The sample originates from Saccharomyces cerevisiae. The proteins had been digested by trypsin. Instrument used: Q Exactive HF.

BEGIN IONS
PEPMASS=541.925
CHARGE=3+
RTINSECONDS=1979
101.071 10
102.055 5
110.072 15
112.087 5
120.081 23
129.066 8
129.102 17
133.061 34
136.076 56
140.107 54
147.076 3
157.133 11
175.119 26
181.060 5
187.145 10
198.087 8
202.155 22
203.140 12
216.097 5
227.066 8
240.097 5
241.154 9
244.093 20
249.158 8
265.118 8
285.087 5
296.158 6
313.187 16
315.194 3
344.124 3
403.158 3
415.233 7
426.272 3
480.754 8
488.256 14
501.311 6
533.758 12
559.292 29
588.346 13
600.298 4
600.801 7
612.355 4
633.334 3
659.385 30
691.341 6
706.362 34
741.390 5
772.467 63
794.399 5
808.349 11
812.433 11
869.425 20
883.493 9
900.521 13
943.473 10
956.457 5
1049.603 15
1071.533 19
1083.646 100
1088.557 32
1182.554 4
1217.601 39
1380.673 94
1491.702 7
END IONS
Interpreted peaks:
101.071 → Imm-Q
102.055 → Imm-E
112.087 → Imm-R-NH3
136.076 → Imm-Y
175.119 → y1+
216.097 → a2+
227.066 → b2-NH3+
244.093 → b2+
315.194 → y4++
415.233 → y6++
480.754 → y7++
600.298 → y9-H2O++
612.355 → y4-NH3+
741.390 → y5-NH3+
812.433 → y6-NH3+
943.473 → y7-NH3+
1071.533 → y8-NH3+
1088.557 → y8+
1217.601 → y9+
1380.673 → y10+
1491.702 → y11-NH3+
Sequence: DQYEQMAEK[+56.0262]NRR 85%; alternatively something else 15%
Protein: Keratin, type I cytoskeletal 16 (KRT16, P08779)
Protein positions: 291-302
Protein's organism: Homo sapiens
Stretches of unproven order: D1-Q2, A7-E8, K9-R11